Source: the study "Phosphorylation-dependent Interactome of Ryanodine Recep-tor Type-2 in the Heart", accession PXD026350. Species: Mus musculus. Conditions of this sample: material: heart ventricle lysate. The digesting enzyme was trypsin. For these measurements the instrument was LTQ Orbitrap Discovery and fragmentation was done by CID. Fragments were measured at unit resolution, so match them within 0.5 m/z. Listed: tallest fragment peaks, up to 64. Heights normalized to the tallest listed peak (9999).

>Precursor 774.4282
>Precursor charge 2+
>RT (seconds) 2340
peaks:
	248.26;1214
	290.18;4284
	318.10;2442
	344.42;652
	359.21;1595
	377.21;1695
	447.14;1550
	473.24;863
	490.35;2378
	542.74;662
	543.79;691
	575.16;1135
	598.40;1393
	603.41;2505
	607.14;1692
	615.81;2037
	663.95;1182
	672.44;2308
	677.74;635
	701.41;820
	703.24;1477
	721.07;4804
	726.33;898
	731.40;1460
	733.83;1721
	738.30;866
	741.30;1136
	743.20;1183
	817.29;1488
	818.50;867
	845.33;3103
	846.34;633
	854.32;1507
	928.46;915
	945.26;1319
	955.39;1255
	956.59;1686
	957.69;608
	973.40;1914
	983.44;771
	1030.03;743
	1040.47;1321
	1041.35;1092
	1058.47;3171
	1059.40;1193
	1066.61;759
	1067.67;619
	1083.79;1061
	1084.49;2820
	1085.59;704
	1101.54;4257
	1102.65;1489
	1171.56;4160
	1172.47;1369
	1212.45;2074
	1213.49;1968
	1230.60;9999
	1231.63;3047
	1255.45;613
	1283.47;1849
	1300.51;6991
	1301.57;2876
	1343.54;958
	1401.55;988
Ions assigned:
- y2, 248.26
- a2, 290.18
- b2, 318.10
- y3, 377.21
- b3, 447.14
- y4-NH3 or b7²⁺, 473.24
- y4, 490.35
- b4, 575.16
- y5, 603.41
- y10²⁺, 615.81
- y11²⁺, 672.44
- b11²⁺, 701.41
- b5, 703.24
- y6, 731.40
- b6, 817.29
- y7, 845.33
- y7 M+1, 846.34
- b7-NH3, 928.46
- b7, 945.26
- y8-H2O, 955.39
- y8, 973.40
- b8-H2O, 1040.47
- b8-H2O M+1, 1041.35
- b8, 1058.47
- b8 M+1, 1059.40
- y9-NH3, 1084.49
- y9-NH3 M+1, 1085.59
- y9, 1101.54
- y9 M+1, 1102.65
- b9, 1171.56
- b9 M+1, 1172.47
- y10, 1230.60
- y10 M+1, 1231.63
- b10-NH3, 1283.47
- b10, 1300.51
- b10 M+1, 1301.57
- y11, 1343.54
- b11, 1401.55
Candidate sequences:
1) [Carbamidomethyl]-FLEQQNKLLETK | probable, 90%
Molecular formula: C69H114N18O22
Calculated mass: 1546.8355 Da
Precursor error: +4.1 ppm
Matched intensity: 72%
Bond coverage: 11 of 11
Order not shown by the fragments: none